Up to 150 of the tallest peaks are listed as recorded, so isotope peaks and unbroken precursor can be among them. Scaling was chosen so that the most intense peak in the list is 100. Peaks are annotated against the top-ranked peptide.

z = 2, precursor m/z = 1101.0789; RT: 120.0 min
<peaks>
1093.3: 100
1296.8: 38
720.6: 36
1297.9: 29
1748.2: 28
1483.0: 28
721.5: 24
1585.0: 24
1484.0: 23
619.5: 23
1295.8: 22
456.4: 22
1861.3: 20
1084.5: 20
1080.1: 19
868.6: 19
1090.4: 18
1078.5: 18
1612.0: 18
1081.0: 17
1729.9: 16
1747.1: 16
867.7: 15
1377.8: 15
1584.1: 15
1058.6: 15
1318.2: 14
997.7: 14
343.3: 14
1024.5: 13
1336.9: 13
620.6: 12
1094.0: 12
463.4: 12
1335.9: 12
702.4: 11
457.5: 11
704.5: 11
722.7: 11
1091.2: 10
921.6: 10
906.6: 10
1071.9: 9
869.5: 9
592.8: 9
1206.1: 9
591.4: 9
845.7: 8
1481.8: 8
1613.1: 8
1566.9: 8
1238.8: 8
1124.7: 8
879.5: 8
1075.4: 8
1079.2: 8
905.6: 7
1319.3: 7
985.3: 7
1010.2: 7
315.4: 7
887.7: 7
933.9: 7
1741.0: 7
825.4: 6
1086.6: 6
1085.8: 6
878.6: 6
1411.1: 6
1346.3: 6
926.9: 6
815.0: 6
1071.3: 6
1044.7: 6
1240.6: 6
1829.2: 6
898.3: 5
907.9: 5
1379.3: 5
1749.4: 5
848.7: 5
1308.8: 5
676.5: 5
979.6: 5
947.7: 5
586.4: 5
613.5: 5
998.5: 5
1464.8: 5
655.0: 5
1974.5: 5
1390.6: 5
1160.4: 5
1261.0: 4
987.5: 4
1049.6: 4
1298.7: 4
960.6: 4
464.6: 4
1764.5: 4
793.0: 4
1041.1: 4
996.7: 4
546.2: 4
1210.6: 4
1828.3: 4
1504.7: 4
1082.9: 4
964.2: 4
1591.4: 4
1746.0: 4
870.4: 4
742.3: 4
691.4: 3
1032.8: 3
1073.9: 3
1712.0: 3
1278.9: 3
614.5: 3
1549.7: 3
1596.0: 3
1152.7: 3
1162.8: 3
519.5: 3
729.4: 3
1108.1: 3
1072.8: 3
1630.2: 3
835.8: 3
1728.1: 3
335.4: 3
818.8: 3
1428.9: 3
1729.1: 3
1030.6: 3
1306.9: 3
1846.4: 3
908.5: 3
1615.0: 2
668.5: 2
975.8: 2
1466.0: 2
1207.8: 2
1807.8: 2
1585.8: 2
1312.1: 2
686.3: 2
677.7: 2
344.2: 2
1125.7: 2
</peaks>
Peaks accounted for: a(1) at 315.4, b(1) at 343.3, b(2) at 456.4, y(2) at 463.4, y(2) 13C at 464.6, y(3) at 591.4, b(3) at 619.5, b(3) 13C at 620.6, y(4)-H2O or b(4)-H2O at 702.4, y(4) or b(4) at 720.6, y(5) at 867.7, a(5) at 878.6, b(5) at 906.6, y(6)-NH3 at 979.6, y(6) at 996.7, y(7) at 1124.7, y(7) 13C at 1125.7, y(8) at 1238.8, y(9) at 1295.8, y(10) at 1481.8, y(12) at 1746.0
First choice: (tmt)-LIYTWGNQEFEQSK(tmt) (prob. 90%)
Elemental formula: C96[13C]8H155N21[15N]2O29 | Calculated mass: 2200.1570 Da | Error: -6.3 ppm | From protein: Cytochrome b-c1 complex subunit 8 (Uqcrq, Q9CQ69) | Position in protein: 58-71 | Measured neutral mass: 2200.143 Da | Specificity: one end was not made by the enzyme

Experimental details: Biological source: Mus musculus. Recorded for this sample: strain: Diversity Outbred; material: heart; mixed in run: 10 mice of ages 6, 12 and 18 months, both sexes. Protease used: trypsin. Recorded with CID fragmentation (instrument: Orbitrap Fusion). Expect fragment mass errors of up to 0.5 m/z.